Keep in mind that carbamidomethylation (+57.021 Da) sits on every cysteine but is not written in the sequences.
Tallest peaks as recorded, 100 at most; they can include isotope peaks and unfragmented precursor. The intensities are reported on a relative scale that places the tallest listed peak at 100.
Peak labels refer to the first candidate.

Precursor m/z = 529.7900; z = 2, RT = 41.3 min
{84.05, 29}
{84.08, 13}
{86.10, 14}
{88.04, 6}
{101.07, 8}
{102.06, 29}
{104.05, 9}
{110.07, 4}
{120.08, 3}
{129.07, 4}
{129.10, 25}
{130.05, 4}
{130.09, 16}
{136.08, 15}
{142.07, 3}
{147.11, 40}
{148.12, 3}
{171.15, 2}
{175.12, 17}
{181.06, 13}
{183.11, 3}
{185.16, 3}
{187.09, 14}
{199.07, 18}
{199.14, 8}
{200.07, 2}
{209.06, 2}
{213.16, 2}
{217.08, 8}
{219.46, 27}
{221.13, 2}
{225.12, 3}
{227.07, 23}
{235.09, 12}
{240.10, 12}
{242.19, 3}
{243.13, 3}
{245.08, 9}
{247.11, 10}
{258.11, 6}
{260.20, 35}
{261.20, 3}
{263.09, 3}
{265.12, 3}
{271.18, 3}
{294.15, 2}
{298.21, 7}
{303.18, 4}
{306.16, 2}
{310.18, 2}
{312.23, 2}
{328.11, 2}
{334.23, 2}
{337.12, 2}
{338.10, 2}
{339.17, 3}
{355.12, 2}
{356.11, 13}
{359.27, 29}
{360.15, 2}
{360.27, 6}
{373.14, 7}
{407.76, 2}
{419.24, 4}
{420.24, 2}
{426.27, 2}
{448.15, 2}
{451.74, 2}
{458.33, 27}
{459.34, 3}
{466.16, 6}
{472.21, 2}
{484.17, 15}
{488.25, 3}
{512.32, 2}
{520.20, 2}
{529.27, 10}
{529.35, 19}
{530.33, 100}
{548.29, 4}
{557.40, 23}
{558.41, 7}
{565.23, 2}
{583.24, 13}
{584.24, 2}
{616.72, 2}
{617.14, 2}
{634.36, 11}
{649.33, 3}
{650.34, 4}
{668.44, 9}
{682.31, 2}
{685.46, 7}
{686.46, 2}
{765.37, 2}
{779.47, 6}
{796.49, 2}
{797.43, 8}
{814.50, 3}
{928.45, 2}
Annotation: 84.05 (Imm-E-H2O); 84.08 (Imm-K-NH3); 86.10 (Imm-L/I); 88.04 (Imm-D); 101.07 (Imm-Q); 102.06 (a1); 129.10 (y1-H2O); 130.09 (y1-NH3); 147.11 (y1); 148.12 (y1 M+1); 171.15 (internal-VV-CO); 185.16 (internal-VL-CO); 199.14 (internal-VV); 213.16 (internal-VL); 217.08 (a2); 227.07 (b2-H2O); 240.10 (internal-EQ-H2O); 242.19 (y2-H2O); 245.08 (b2); 258.11 (internal-EQ); 260.20 (y2); 261.20 (y2 M+1); 298.21 (internal-VVV); 312.23 (internal-VVL); 355.12 (internal-DEQ-H2O); 356.11 (b3-H2O); 359.27 (y3); 360.27 (y3 M+1); 373.14 (internal-DEQ); 407.76 (y7^2); 426.27 (internal-QVVV); 458.33 (y4); 459.34 (y4 M+1); 484.17 (b4-H2O); 557.40 (y5); 558.41 (y5 M+1); 583.24 (b5-H2O); 584.24 (b5-H2O M+1); 668.44 (y6-NH3); 685.46 (y6); 686.46 (y6 M+1); 796.49 (y7-H2O); 814.50 (y7)
Leading candidate: EDEQVVVLK
Posterior probability: 99%
Not ruled out: -
Modifications: none; Chemical formula: C46H79N11O17; Monoisotopic mass: 1057.5655 Da; Precursor error: -0.1 ppm; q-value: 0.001; Observed mass: 1057.565 Da; Order taken from the database: E1-D2

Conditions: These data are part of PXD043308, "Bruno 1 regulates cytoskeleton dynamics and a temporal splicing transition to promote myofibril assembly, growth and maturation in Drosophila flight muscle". The sample derives from Drosophila melanogaster. Experimental condition: material: flight muscle. Digestion enzyme: trypsin. Fragmentation was carried out by HCD, with Q Exactive HF as the instrument.